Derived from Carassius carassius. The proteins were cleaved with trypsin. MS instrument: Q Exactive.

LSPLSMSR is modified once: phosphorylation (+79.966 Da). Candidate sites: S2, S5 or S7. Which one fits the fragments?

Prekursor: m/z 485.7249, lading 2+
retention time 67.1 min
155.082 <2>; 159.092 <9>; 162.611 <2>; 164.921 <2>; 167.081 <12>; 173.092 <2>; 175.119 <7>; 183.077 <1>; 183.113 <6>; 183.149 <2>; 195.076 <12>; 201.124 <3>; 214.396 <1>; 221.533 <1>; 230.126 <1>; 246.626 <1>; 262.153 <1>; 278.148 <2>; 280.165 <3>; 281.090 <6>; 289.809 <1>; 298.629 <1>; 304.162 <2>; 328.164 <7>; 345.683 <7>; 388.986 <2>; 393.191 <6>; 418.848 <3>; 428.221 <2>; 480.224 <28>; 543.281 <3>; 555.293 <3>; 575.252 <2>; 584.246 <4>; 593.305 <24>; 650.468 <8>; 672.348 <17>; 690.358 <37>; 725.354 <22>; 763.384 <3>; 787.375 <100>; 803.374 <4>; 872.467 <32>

The site that agrees with y_4 at 480.224, y_5 at 593.305 and y_6 at 690.358 is S2 and not S5. The signal assigned to y_4 at 480.224, y_5 at 593.305 and y_6 at 690.358 is compatible with S2 and not with S7. The modification is located at S2, i.e. LS(ph)PLSMSR.

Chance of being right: 99%
Explained peaks:
175.119	y_1
262.153	y_2
393.191	y_3
480.224	y_4
593.305	y_5
690.358	y_6
345.683	y_6++
281.090	b_2
672.348	y_6-H2O
183.113	b_2-H3PO4
280.165	b_3-H3PO4